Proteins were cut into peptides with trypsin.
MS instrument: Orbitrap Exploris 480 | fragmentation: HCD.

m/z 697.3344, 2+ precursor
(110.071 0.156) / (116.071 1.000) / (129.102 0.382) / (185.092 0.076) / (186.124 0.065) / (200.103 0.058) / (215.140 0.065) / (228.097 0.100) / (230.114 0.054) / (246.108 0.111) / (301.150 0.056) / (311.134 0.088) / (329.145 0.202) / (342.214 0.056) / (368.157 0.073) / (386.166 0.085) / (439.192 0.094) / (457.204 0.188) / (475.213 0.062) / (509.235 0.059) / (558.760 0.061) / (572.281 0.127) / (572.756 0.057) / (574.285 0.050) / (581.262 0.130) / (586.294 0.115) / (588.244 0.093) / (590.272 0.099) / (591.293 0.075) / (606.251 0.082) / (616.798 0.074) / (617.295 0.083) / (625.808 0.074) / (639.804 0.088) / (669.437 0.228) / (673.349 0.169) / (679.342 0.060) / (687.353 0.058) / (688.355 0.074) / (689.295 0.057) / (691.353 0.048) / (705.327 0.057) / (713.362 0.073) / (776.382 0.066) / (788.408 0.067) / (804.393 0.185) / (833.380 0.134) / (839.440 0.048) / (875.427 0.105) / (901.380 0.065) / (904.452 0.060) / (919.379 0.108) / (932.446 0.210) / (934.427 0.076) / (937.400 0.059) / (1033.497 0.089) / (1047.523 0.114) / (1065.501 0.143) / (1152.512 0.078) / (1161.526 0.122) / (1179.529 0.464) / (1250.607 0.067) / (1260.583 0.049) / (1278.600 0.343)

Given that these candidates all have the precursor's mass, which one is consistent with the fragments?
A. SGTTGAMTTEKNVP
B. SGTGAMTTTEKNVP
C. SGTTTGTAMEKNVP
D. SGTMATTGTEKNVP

Answer A: SGTTGAMTTEKNVP. Matched ions (b and y): 13 for A, 11 for B, 11 for C and 9 for D.

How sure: near certain, 99%
Ion assignments: y1 116.071 | y2 215.140 | b3-H2O 228.097 | int(TGA) 230.114 | b3 246.108 | b4-H2O 329.145 | int(KNV) 342.214 | b5-H2O 386.166 | b6-H2O 457.204 | b6 475.213 | b12-H2O++ 581.262 | b7-H2O 588.244 | b12++ 590.272 | b7 606.251 | y12-NH3++ 616.798 | y12-NH3++ isotope 617.295 | b13++ 639.804 | b8-H2O 689.295 | y7 788.408 | b10-H2O 919.379 | b10 937.400 | y10 1047.523 | b11 1065.501 | b12-H2O 1161.526 | b12 1179.529 | a13 1250.607 | b13-H2O 1260.583 | b13 1278.600